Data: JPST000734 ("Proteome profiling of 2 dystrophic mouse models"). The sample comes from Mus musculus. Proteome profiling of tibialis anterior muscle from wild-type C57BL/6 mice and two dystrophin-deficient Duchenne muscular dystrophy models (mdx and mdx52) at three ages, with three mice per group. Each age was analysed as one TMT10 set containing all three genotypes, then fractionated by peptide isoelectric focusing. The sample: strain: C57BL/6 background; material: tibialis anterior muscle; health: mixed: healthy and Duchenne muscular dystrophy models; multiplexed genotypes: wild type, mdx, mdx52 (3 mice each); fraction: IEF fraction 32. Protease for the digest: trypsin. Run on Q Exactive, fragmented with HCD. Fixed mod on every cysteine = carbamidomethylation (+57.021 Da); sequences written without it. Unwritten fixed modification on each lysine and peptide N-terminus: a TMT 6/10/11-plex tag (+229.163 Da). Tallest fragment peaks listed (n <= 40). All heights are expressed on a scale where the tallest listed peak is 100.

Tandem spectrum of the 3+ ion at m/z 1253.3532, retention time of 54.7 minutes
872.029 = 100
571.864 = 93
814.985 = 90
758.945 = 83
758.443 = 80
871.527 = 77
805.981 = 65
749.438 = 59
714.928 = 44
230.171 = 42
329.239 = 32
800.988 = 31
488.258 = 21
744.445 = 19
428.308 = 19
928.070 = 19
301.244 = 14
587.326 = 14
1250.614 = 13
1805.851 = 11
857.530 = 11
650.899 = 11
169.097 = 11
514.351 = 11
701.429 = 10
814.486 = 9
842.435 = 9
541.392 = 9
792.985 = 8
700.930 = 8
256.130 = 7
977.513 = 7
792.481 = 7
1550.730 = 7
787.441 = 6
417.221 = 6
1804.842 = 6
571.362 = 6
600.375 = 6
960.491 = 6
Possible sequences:
* VVIKEDGTQSLIIVPASPSDSGEW(+3.99)TVVAQNR - strong
Theoretical neutral mass: 3757.0304 Da
Error: +2.0 ppm
Share of listed intensity explained: 88%
Bonds covered: 19 of 30
Source protein: Titin (Ttn, A2ASS6)
Location: 1511-1541
Taxon: Mus musculus
Order not fixed by the main ion series: K4-E5, P15-D20, S21-E23, T25-V26, Q29-R31
Peak labels: 417.221 y3, 488.258 y4, 587.326 y5, 787.441 y7, 977.513 y8, 1250.614 y11, 1804.842 y17, 329.239 b1, 428.308 b2, 541.392 b3, 514.351 b5++, 571.864 b6++, 600.375 b7++, 650.899 b8++, 714.928 b9++, 758.443 b10++, 814.985 b11++, 871.527 b12++, 928.070 b13++, 960.491 y8-NH3, 749.438 b10-H2O++, 805.981 b11-H2O++, 301.244 a1, 169.097 internal PA, 256.130 internal PAS, 230.171 tag ion, 758.945 b10++ isotope, 872.029 b12++ isotope, 1805.851 y17 isotope